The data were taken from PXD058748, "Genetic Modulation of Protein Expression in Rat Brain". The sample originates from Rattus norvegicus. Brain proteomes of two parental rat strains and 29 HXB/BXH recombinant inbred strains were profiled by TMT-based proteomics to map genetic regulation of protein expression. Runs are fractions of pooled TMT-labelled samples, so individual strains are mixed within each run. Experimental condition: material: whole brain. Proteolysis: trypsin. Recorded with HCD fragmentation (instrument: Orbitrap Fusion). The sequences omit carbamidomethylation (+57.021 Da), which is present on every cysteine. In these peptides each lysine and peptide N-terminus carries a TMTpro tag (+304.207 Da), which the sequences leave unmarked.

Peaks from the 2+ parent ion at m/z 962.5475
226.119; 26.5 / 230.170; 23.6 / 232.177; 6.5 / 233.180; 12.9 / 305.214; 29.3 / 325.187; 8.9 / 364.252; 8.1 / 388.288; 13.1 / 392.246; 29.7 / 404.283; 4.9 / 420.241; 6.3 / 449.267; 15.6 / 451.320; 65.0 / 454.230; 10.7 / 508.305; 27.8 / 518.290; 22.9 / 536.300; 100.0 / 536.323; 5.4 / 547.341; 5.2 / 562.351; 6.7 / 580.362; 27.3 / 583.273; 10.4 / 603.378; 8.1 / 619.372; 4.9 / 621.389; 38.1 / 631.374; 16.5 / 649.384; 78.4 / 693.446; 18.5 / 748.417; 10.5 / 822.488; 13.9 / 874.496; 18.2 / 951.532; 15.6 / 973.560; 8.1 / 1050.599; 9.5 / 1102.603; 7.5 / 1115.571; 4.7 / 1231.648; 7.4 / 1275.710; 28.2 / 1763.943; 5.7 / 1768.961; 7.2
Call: SGSLPQVEELEK
Confidence in the match: very high, 99%
PTMs: only the fixed ones
Theoretical neutral mass: 1923.0810 Da
Mass error: -0.3 ppm
Backbone bonds with an ion: 10 of 11
Order not fixed by the main ion series: P5-Q6
Fragment matches: {"b3": 536.300, "b4": 649.384, "y1": 451.320, "a4": 621.389, "b1": 392.246, "whole tag": 305.214, "y8": 1275.710, "a3": 508.305, "y2": 580.362, "int. PQ": 226.119, "b3-H2O": 518.290, "y3": 693.446, "b6": 874.496, "b4-H2O": 631.374, "y5": 951.532, "b2": 449.267, "y4": 822.488, "int. PQVE": 454.230, "int. PQVEE": 583.273, "y6": 1050.599, "int. PQV": 325.187, "a1": 364.252, "b7": 973.560, "b8": 1102.603, "b9": 1231.648, "y2-H2O": 562.351}